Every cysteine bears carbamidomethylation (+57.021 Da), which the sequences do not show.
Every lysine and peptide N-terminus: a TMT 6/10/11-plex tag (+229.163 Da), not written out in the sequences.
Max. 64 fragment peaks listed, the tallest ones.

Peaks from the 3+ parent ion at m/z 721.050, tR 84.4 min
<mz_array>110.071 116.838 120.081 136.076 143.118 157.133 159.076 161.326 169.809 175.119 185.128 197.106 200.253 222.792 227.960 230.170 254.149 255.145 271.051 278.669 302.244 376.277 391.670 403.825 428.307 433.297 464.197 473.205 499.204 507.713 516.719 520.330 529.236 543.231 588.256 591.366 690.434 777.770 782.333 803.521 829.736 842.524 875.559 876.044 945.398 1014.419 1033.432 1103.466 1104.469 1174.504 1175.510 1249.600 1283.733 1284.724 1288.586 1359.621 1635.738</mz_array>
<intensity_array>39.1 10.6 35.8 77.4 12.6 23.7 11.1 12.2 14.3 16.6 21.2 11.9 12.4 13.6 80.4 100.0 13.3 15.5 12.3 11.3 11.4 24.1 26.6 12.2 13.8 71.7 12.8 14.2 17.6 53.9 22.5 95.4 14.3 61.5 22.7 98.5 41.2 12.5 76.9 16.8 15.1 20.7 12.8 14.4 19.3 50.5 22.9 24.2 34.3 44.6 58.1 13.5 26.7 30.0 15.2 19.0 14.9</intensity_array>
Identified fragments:
y1 376.277
y2 433.297
y3 520.330
y4 591.366
y5 690.434
y6 803.521
b4 782.333
b5 945.398
b7 1103.466
b8 1174.504
b6-H2O 1014.419
imm Y 136.076
whole tag 230.170
b8 13C 1175.510
Candidates:
1. YCNDYSAALALVASGK	0.99
Modifications: only the fixed ones
Theoretical neutral mass: 2160.1291 Da
Share of listed intensity explained: 47%
Backbone bonds with an ion: 10 of 15
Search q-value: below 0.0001
Protein: Sorbitol dehydrogenase (Sord2, O96299)
Protein positions: 297-312
Species: Drosophila melanogaster
Precursor neutral mass: 2160.128 Da
Order taken from the database: Y1-D4, S6-A7, L9-A10

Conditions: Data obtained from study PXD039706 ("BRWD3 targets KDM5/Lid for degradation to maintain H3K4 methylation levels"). The origin of the sample is Drosophila melanogaster. Protein digestion was performed with trypsin. Acquisition details: instrument Orbitrap Fusion, fragmentation HCD.